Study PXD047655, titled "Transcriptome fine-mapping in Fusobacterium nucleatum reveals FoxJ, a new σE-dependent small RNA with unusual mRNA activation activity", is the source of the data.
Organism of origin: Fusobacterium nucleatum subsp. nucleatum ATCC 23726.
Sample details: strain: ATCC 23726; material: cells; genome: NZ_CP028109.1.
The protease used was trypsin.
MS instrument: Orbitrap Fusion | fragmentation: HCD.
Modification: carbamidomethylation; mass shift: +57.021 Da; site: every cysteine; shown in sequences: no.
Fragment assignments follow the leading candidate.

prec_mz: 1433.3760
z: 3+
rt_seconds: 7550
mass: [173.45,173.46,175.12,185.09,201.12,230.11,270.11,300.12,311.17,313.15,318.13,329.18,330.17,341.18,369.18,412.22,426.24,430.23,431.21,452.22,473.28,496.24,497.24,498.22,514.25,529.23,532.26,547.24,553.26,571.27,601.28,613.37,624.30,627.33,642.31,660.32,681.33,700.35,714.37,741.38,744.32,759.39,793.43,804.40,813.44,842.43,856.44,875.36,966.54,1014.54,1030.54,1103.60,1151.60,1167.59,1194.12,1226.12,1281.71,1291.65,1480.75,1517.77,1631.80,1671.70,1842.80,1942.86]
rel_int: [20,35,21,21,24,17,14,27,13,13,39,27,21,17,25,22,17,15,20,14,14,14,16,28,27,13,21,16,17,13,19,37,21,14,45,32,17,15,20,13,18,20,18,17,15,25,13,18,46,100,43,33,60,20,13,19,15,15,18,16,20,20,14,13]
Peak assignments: 175.12: y1+; 473.28: y4+; 804.40: y7+; 1014.54: y9+; 1151.60: y10+; 1226.12: y22++; 1291.65: y23++; 318.13: b3+; 431.21: b4+; 532.26: b5+; 660.32: b7+; 759.39: b8+; 1194.12: y22-CH4SO++; 185.09: b2-H2O+; 300.12: b3-H2O+; 514.25: b5-H2O+; 571.27: b6-H2O+; 642.31: b7-H2O+; 741.38: b8-H2O+; 842.43: b9-H2O+; 1167.59: b12-H2O+; 230.11: int TGA; 270.11: int PDG; 311.17: int NIT-H2O; 329.18: int NIT; 330.17: int TDI; 369.18: int PDGV; 497.24: int PGDNI; 498.22: int PDGVE
Peptide call: TTDITGAVTLPDGVEM(+15.99)VMPGDNITM(+15.99)TVELIHPIAMEQGLR
Probability correct: 65%
Alternatives: TTDITGAVTLPDGVEMVM(+15.99)PGDNITM(+15.99)TVELIHPIAMEQGLR 20%
These differ only in where the modification sits.
Taxon: Fusobacterium nucleatum